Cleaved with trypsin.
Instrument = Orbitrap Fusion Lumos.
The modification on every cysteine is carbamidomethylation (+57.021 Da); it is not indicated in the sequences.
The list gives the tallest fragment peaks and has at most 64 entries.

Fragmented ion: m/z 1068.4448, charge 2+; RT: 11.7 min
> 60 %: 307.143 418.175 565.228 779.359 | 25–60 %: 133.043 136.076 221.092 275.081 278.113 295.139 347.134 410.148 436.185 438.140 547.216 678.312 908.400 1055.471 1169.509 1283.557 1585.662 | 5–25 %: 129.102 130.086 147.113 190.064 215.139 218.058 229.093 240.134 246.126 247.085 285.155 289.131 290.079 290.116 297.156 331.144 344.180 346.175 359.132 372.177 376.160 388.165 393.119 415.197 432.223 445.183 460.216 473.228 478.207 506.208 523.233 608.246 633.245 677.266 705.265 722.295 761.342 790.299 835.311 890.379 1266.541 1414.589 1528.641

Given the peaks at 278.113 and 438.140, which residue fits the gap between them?
The interval measures 160.027 and matches cysteine (C) with carbamidomethylation, residue mass 160.031.

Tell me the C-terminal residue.
That is lysine (K).

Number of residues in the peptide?
18 amino acid residues.

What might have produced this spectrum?
YGGCLGNMNNFETLEECK
Reliability: high

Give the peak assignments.
307.14 y2, 779.36 y6, 565.23 y4, 418.18 y3-H2O, 908.40 y7, 678.31 y5, 1283.56 y10, 275.08 internal GGC, 436.19 y3, 133.04 imm. C(cam), 1055.47 y8, 136.08 imm. Y, 438.14 b4, 410.15 a4, 1585.66 y13, 547.22 y4-H2O, 221.09 b2, 278.11 b3, 1169.51 y9, 1414.59 y11, 129.10 y1-H2O, 147.11 y1, 705.27 b7-NH3, 218.06 internal GC, 608.25 b6, 290.12 y2-NH3, 388.17 internal GGCL, 1528.64 y12, 1266.54 y10-NH3, 331.14 internal GCL, 130.09 y1-NH3, 344.18 internal ETL, 376.16 internal NNF, 289.13 y2-H2O, 761.34 y6-H2O, 290.08 internal EC, 445.18 internal CLGN, 285.16 internal LGN, 229.09 internal NN, 215.14 internal TL, 372.18 internal LEE, 190.06 internal GC-CO, 722.30 b7

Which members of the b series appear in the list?
b2, b3, b4, b6 and b7.

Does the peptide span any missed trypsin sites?
None were missed.

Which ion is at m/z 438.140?
Peak m/z 438.140 -> b4: the first 4 residues (YGGC), charge 1+.